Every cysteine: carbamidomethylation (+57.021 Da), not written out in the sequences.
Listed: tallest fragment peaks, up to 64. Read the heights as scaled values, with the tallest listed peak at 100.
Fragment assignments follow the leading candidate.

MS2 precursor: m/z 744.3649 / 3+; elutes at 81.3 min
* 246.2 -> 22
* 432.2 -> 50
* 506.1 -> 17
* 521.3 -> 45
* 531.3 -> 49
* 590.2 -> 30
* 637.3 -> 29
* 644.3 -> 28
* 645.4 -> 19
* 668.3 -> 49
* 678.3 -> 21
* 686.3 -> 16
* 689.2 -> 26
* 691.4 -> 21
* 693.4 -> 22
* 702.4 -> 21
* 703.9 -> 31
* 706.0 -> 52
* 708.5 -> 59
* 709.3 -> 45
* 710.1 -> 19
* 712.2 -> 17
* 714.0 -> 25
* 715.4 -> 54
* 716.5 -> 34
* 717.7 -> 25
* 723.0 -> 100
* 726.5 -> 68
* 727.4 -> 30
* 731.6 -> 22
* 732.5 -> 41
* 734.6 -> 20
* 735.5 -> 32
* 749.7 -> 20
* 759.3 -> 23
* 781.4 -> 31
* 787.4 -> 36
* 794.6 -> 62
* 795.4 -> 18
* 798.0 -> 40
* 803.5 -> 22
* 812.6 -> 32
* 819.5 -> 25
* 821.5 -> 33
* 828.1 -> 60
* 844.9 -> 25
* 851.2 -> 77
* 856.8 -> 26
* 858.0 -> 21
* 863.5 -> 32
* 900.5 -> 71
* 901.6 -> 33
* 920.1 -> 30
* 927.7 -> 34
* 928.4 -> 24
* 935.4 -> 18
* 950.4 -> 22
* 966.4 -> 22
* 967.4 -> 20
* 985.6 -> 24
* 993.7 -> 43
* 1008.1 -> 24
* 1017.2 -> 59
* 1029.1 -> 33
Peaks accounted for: y2 +AR at 246.2, y4 +LM[Oxidation] at 506.1, y5 +M at 637.3, y6 +A at 708.5, y7 +L at 821.5, y8 +E at 950.4, y13 2+ at 712.2, y15 2+ +NS at 812.6, y17 2+ +FV at 935.4, y18 2+ +Y at 1017.2, b13 2+ at 706.0, b15 2+ +LA at 798.0, b16 2+ +M at 863.5, b17 2+ +L at 920.1, b18 2+ +M[Oxidation] at 993.7, b19 2+ +A at 1029.1, y7-H2O or y15-H2O 2+ at 803.5
Best match: VVYFVNSGTEANELAMLM[Oxidation]AR
Confidence: 0.90
Other candidates: VVYFVNSGTEANELAM[Oxidation]LMAR, 0.10
The peaks do not settle the modification site.
Explained intensity: 26%; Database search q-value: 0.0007; Observed mass: 2230.073 Da; Stretches of unproven order: F4-V5, N6-S7, G8-N12

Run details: The digesting enzyme was trypsin. The spectra were recorded with CID fragmentation. Fragments were measured at unit resolution, so match them within 0.5 m/z.